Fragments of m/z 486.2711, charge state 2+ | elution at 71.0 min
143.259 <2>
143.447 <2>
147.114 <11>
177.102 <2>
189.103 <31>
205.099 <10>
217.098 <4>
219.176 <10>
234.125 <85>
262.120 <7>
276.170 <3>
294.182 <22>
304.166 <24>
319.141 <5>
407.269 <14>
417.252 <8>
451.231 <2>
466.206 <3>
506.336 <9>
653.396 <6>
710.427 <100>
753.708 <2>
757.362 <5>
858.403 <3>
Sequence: (cam)-GFGFVLFK
ID confidence: 0.70
Precursor neutral mass: 970.528 Da
Peak labels: 147.114 y1 | 177.102 FG-28 internal | 205.099 FG internal | 234.125 a2 | 262.120 b2 | 276.170 y2-18 | 294.182 y2 | 304.166 GFV internal | 319.141 b3 | 407.269 y3 | 417.252 GFVL internal | 466.206 b4 | 506.336 y4 | 710.427 y6

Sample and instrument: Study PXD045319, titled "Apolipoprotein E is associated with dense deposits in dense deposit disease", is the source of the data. The sample is from Homo sapiens. Peptides were produced with trypsin as the protease.